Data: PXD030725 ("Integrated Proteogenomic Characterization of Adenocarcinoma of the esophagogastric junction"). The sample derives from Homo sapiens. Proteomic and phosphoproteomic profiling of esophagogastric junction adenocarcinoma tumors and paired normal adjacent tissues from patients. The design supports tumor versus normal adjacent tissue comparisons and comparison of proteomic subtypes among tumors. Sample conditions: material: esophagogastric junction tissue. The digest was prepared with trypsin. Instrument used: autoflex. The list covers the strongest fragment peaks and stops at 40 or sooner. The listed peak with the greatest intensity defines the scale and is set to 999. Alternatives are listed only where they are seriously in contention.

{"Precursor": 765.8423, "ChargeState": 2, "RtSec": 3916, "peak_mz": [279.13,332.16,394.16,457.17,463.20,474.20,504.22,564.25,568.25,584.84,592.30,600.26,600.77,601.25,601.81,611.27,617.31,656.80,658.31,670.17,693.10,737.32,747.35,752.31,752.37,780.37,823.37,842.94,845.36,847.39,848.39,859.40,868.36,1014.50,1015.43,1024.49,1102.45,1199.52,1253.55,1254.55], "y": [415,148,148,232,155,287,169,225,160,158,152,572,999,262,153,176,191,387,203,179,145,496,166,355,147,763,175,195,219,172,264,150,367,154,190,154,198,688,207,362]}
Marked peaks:
| m/z | ion |
|---|---|
| 737.32 | y6 |
| 868.36 | y7 +M |
| 1015.43 | y8 +F |
| 1102.45 | y9 +S |
| 1199.52 | y10 +P |
| 600.26 | y10++ |
| 656.80 | y11++ +I |
| 332.16 | b3 +SMI |
| 463.20 | PSFM internal |
| 564.25 | PSFMT internal |
Match: SMIPSFMTMDQSR
Posterior probability: 99%
Could also be: none
PTMs: none
Molecular formula: C63H103N17O21S3
Calculated monoisotopic mass: 1529.6677 Da
Neutral mass: 1529.670 Da
Stretches of unproven order: S1-M2, T8-R13